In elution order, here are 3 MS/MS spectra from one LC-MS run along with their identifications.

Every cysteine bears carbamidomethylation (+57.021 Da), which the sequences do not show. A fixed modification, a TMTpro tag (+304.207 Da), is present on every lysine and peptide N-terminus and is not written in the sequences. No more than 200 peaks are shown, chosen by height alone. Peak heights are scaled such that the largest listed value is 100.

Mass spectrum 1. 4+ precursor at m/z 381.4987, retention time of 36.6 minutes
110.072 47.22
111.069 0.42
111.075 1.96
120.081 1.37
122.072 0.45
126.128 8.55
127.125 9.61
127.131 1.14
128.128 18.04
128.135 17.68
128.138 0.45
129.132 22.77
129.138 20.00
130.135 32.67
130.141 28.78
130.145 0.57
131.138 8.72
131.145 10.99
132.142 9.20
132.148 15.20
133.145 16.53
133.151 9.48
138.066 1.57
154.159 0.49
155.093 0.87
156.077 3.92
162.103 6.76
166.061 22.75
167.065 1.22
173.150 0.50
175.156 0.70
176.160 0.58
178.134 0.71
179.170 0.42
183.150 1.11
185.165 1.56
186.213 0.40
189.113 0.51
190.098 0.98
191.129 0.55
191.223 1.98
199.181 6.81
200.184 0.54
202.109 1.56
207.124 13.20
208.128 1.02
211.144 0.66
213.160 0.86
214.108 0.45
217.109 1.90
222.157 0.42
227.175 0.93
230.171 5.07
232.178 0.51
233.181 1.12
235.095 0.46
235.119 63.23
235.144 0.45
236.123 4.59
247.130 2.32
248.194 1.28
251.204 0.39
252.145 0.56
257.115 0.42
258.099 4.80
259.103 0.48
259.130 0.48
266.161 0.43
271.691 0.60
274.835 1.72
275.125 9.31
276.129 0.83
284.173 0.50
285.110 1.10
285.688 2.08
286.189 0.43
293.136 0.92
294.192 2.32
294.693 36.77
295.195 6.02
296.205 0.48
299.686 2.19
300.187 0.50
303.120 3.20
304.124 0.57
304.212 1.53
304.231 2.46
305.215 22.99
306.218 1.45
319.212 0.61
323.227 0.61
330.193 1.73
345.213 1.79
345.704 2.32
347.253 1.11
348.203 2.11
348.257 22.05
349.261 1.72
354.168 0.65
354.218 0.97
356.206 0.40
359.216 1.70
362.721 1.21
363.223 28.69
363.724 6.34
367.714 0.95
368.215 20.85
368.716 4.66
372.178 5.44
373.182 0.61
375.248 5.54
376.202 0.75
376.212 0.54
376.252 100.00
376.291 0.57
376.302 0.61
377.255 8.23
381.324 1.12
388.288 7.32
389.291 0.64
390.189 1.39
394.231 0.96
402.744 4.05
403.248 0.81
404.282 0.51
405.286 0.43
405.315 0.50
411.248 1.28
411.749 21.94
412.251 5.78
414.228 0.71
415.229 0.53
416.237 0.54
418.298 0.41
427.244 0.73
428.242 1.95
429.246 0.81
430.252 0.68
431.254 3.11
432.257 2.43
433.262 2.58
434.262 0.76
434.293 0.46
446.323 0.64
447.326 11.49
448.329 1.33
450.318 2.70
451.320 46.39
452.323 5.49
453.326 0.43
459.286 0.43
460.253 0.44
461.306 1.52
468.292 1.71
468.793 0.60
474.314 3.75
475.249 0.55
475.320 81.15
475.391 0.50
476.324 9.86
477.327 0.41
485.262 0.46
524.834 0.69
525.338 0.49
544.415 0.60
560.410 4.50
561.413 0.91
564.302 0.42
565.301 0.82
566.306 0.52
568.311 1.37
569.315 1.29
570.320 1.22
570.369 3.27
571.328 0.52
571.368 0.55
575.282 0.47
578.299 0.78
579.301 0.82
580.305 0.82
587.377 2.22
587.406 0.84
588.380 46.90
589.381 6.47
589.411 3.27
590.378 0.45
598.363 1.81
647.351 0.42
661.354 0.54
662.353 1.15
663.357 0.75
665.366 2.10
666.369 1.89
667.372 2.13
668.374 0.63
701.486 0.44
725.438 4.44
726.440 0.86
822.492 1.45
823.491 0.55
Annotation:
451.320,y1 +K
588.380,y2 +H
294.693,y2++
725.438,y3 +H
363.223,y3++
822.492,y4 +P
411.749,y4++
274.835,y4+++
468.292,y5++ +I
524.834,y6++ +L
376.252,b1 +A
475.320,b2 +V
701.486,b4 +LI
434.293,y1-NH3
570.369,y2-H2O
348.257,a1
447.326,a2
560.410,a3
183.150,int(IP-CO)
185.165,int(VL-CO)
199.181,int(LI-CO)
207.124,int(PH-CO)
211.144,int(IP)
213.160,int(VL)
227.175,int(LI)
235.119,int(PH)
247.130,int(HH-CO)
275.125,int(HH)
348.203,int(IPH)
372.178,int(PHH)
485.262,int(IPHH)
110.072,Imm-H
305.215,cleaved tag
126.128,tag reporter
127.125,tag reporter
127.131,tag reporter
128.128,tag reporter
128.135,tag reporter
128.138,tag reporter
129.132,tag reporter
129.138,tag reporter
130.135,tag reporter
130.141,tag reporter
130.145,tag reporter
131.138,tag reporter
131.145,tag reporter
132.142,tag reporter
132.148,tag reporter
133.145,tag reporter
133.151,tag reporter
111.075,Imm-H isotope
200.184,int(LI-CO) isotope
208.128,int(PH-CO) isotope
236.123,int(PH) isotope
276.129,int(HH) isotope
295.195,y2++ isotope
306.218,cleaved tag isotope
349.261,a1 isotope
363.724,y3++ isotope
373.182,int(PHH) isotope
377.255,b1 isotope
412.251,y4++ isotope
448.329,a2 isotope
452.323,y1 isotope
453.326,y1 2nd isotope
468.793,y5++ isotope
476.324,b2 isotope
477.327,b2 2nd isotope
525.338,y6++ isotope
561.413,a3 isotope
571.368,y2-H2O isotope
589.381,y2 isotope
726.440,y3 isotope
823.491,y4 isotope
Proposed peptide: AVLIPHHK
Confidence: 99%
Modified residues: only the fixed ones
Theoretical neutral mass: 1521.9641 Da
Precursor error: +1.1 ppm
Matched intensity: 81%
Protein: SEC23-interacting protein (SEC23IP, Q9Y6Y8)
Position in protein: 843-850

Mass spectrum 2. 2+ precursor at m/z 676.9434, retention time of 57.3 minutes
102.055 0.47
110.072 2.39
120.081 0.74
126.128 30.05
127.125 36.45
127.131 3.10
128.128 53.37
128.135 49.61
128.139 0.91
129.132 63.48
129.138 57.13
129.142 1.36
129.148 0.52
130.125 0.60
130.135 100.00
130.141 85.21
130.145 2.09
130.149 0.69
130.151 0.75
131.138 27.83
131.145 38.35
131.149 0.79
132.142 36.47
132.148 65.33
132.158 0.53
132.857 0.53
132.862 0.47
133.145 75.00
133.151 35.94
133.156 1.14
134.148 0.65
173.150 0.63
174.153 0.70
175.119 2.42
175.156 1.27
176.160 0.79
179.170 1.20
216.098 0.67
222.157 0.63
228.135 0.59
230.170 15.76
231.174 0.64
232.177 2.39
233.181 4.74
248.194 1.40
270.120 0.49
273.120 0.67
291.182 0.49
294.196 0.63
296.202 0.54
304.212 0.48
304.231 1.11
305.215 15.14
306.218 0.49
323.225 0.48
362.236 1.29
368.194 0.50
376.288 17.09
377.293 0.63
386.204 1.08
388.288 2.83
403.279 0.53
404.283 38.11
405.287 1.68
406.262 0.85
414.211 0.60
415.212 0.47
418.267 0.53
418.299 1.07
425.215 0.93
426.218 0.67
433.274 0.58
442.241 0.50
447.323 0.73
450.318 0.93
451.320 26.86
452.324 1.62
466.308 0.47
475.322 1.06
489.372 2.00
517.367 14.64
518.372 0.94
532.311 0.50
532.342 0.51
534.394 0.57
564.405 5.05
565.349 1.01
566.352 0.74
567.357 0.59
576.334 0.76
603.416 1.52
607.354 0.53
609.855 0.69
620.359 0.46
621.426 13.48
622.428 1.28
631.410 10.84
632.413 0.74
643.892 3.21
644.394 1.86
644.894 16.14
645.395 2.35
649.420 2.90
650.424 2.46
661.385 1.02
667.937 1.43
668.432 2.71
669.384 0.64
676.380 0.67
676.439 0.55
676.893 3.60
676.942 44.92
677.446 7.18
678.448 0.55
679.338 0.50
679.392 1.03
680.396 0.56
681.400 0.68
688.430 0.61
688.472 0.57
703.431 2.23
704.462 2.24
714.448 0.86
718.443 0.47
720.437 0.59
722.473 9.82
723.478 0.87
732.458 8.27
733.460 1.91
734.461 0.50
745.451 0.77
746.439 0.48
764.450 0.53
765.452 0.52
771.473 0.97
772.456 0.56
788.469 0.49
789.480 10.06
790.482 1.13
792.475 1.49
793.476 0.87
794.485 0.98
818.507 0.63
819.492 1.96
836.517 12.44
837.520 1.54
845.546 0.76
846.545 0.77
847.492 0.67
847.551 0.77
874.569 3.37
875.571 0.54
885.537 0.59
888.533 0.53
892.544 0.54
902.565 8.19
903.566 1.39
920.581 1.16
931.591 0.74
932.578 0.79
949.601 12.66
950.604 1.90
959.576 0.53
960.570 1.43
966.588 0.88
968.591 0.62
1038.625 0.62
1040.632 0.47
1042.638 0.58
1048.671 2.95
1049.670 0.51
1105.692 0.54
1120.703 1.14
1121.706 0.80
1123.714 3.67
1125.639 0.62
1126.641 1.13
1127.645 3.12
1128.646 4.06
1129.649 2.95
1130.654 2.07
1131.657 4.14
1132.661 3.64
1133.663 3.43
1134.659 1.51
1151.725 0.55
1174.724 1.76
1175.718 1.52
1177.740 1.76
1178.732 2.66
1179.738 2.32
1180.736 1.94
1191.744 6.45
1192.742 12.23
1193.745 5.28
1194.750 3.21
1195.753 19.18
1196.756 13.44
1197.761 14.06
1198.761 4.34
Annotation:
451.320,y1 +K
564.405,y2 +I
621.426,y3 +G
722.473,y4 +T
836.517,y5 +N
949.601,y6 +I
404.283,b1 +V
517.367,b2 +I
631.410,b3 +N
732.458,b4 +T
789.480,b5 +G
902.565,b6 +I
704.462,y4-H2O
818.507,y5-H2O
819.492,y5-NH3
931.591,y6-H2O
932.578,y6-NH3
714.448,b4-H2O
771.473,b5-H2O
772.456,b5-NH3
885.537,b6-NH3
376.288,a1
489.372,a2
603.416,a3
874.569,a6
667.937,prec-H2O++
668.432,prec-NH3++
676.942,prec++
216.098,int(NT)
228.135,int(IN)
273.120,int(NTG)
386.204,int(INTG)
305.215,cleaved tag
126.128,tag reporter
127.125,tag reporter
127.131,tag reporter
128.128,tag reporter
128.135,tag reporter
128.139,tag reporter
129.132,tag reporter
129.138,tag reporter
129.142,tag reporter
130.135,tag reporter
130.141,tag reporter
130.145,tag reporter
131.138,tag reporter
131.145,tag reporter
131.149,tag reporter
132.142,tag reporter
132.148,tag reporter
133.145,tag reporter
133.151,tag reporter
133.156,tag reporter
134.148,tag reporter
306.218,cleaved tag isotope
377.293,a1 isotope
405.287,b1 isotope
452.324,y1 isotope
518.372,b2 isotope
622.428,y3 isotope
632.413,b3 isotope
677.446,prec++ isotope
723.478,y4 isotope
733.460,b4 isotope
734.461,b4 2nd isotope
790.482,b5 isotope
837.520,y5 isotope
875.571,a6 isotope
903.566,b6 isotope
950.604,y6 isotope
Proposed peptide: VINTGIK
Confidence: 99%
Modified residues: only the fixed ones
Theoretical neutral mass: 1351.8684 Da
Precursor error: +2.8 ppm
Matched intensity: 81%
Protein: RNA cytosine C(5)-methyltransferase NSUN2 (NSUN2, Q08J23)
Position in protein: 580-586

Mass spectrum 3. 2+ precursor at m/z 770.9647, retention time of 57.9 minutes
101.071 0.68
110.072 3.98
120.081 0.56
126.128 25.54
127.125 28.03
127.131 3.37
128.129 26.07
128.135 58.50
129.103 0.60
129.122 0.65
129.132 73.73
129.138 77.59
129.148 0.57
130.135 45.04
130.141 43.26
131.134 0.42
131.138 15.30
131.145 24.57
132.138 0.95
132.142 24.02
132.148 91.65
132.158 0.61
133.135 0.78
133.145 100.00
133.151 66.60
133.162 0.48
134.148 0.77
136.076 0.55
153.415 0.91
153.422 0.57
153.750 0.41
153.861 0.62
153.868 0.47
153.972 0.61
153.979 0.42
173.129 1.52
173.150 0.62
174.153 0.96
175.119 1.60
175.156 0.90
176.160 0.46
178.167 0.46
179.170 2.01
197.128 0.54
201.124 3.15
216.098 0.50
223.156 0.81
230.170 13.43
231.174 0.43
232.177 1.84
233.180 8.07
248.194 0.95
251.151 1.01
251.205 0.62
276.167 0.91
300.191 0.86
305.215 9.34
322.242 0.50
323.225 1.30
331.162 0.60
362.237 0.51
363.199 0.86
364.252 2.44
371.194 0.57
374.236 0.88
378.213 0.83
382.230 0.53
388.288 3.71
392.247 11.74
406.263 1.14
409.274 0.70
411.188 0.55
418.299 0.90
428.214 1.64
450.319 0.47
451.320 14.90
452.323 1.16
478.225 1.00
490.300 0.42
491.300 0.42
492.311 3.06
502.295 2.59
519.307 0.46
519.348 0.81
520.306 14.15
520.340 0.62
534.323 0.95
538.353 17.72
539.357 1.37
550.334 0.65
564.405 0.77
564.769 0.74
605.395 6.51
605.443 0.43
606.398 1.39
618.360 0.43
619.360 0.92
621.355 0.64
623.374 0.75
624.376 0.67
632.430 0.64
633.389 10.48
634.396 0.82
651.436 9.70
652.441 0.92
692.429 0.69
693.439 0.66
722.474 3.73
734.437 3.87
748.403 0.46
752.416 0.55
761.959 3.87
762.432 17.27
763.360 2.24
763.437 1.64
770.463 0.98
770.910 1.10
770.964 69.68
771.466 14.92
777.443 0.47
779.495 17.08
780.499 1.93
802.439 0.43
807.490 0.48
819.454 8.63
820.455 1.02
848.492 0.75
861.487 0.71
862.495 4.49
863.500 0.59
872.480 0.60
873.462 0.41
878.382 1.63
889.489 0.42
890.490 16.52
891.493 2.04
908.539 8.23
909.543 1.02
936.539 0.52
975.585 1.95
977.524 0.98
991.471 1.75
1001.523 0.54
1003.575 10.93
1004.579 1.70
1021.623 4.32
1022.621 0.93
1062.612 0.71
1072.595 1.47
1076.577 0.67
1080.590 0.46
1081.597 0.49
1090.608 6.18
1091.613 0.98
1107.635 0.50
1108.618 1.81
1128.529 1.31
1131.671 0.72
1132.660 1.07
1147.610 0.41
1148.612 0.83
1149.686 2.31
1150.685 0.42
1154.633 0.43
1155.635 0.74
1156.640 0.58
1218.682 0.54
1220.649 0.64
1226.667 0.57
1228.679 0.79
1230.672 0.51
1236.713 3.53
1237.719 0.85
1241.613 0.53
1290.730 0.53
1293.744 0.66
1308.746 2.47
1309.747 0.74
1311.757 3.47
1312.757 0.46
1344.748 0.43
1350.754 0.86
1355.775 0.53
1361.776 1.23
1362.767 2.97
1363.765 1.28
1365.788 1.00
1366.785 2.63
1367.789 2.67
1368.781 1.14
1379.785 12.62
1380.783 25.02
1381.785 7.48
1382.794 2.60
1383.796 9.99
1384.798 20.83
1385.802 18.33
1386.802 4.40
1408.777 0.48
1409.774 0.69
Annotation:
451.320,y1 +K
538.353,y2 +S
651.436,y3 +L
722.474,y4 +A
779.495,y5 +G
908.539,y6 +E
1021.623,y7 +L
1149.686,y8 +Q
392.247,b1 +S
520.306,b2 +Q
633.389,b3 +L
762.432,b4 +E
819.454,b5 +G
890.490,b6 +A
1003.575,b7 +L
1090.608,b8 +S
520.340,y2-H2O
1131.671,y8-H2O
1132.660,y8-NH3
502.295,b2-H2O
872.480,b6-H2O
873.462,b6-NH3
1072.595,b8-H2O
364.252,a1
492.311,a2
605.395,a3
734.437,a4
862.495,a6
975.585,a7
1062.612,a8
761.959,prec-H2O++
770.964,prec++
173.129,int(LS-CO)
201.124,int(LS)
371.194,int(QLE)
428.214,int(QLEG)
101.071,Imm-Q
305.215,cleaved tag
126.128,tag reporter
127.125,tag reporter
127.131,tag reporter
128.129,tag reporter
128.135,tag reporter
129.132,tag reporter
129.138,tag reporter
130.135,tag reporter
130.141,tag reporter
131.134,tag reporter
131.138,tag reporter
131.145,tag reporter
132.138,tag reporter
132.142,tag reporter
132.148,tag reporter
133.145,tag reporter
133.151,tag reporter
134.148,tag reporter
452.323,y1 isotope
539.357,y2 isotope
606.398,a3 isotope
634.396,b3 isotope
652.441,y3 isotope
763.437,b4 isotope
771.466,prec++ isotope
780.499,y5 isotope
820.455,b5 isotope
863.500,a6 isotope
891.493,b6 isotope
909.543,y6 isotope
1004.579,b7 isotope
1022.621,y7 isotope
1091.613,b8 isotope
1150.685,y8 isotope
Proposed peptide: SQLEGALSK
Confidence: 99%
Modified residues: only the fixed ones
Theoretical neutral mass: 1539.9118 Da
Precursor error: +2.0 ppm
Matched intensity: 82%
Protein: Nesprin-1 (SYNE1, Q8NF91)
Position in protein: 3382-3390

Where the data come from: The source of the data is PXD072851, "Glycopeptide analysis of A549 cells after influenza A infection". Proteolysis: trypsin. The fragmentation method was HCD.